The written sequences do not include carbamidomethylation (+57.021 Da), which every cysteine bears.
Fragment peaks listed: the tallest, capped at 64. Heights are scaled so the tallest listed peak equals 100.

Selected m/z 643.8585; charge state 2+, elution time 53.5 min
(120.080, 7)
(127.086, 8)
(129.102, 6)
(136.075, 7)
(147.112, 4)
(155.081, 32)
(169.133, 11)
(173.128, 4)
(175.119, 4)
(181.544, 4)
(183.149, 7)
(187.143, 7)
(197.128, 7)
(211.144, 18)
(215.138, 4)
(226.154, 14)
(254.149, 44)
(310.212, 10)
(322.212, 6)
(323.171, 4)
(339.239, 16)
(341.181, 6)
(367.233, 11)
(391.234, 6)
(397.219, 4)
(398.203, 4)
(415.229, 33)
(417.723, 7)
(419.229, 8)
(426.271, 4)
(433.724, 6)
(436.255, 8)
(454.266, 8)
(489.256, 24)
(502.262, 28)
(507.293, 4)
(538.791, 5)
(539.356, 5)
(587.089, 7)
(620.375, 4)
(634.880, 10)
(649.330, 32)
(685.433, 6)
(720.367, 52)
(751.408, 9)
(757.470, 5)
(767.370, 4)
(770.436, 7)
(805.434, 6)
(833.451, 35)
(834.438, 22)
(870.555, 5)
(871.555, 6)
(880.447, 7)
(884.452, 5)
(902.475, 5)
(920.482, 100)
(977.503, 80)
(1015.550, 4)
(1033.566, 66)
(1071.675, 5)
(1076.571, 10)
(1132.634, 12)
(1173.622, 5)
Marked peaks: 147.112 is y1 +K; 415.229 is y4 +PNG; 502.262 is y5 +S; 649.330 is y6 +F; 720.367 is y7 +A; 833.451 is y8 +L; 920.482 is y9 +S; 1033.566 is y10 +L; 1132.634 is y11 +V; 155.081 is b2 +GP; 254.149 is b3 +V; 367.233 is b4 +L; 454.266 is b5 +S; 129.102 is y1-H2O; 397.219 is y4-H2O; 398.203 is y4-NH3; 902.475 is y9-H2O; 1015.550 is y10-H2O; 436.255 is b5-H2O; 620.375 is b7-H2O; 127.086 is a2; 226.154 is a3; 339.239 is a4; 426.271 is a5; 169.133 is int. PV-CO; 197.128 is int. PV; 310.212 is int. PVL; 419.229 is int. SLAF; 120.080 is immonium F
Top candidate: GPVLSLAFSPNGK, 99%
PTMs: none; Error: -0.5 ppm; Explained intensity: 64%; Bonds covered: 9 of 12; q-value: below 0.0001; Species: Homo sapiens; Neutral mass: 1285.702 Da

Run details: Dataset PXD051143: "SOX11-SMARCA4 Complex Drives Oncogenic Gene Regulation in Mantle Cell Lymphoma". The analysed material came from Homo sapiens. Sample conditions: strain: JVM2; material: nuclear protein extract; genotype: BioID2-SOX11 fusion; treatment: doxycycline 0.1 ug/mL and biotin 50 uM; time: 24 h; extract: streptavidin pull-down of biotinylated proteins. The protease used was trypsin. Peptides were fragmented with HCD and the spectra were recorded on Orbitrap Fusion Lumos.